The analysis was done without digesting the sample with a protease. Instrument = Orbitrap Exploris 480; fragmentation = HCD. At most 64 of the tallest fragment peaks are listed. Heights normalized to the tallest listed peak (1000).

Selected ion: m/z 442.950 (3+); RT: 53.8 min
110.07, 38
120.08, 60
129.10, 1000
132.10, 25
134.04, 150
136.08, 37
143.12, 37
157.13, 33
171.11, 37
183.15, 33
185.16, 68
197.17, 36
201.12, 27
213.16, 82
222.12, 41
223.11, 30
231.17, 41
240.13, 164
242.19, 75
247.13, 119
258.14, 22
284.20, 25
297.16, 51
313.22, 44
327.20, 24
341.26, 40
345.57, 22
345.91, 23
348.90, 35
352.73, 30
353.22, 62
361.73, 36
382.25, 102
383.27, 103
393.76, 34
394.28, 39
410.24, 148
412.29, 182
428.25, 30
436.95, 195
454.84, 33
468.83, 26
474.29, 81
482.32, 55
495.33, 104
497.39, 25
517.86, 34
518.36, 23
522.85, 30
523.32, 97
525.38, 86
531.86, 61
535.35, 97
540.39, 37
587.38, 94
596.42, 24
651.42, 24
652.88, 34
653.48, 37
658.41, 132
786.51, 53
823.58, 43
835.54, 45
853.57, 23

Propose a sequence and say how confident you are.
EKGLLKALKVLD
Probability: 0.99

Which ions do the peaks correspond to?
y1 134.04 | y2 247.13 | y4 474.29 | y5 587.38 | y6 658.41 | y7 786.51 | y7^2 393.76 | y10^2 535.35 | b2 258.14 | b4 428.25 | b2-H2O 240.13 | b3-H2O 297.16 | b4-H2O 410.24 | b5-H2O 523.32 | b6-H2O 651.42 | b7-H2O^2 361.73 | b8-H2O 835.54 | b9-H2O^2 482.32 | b10-H2O^2 531.86 | p-H2O^3 436.95 | internal GLL 284.20 | internal LKA 313.22 | internal LKV 341.26 | internal KGLL 412.29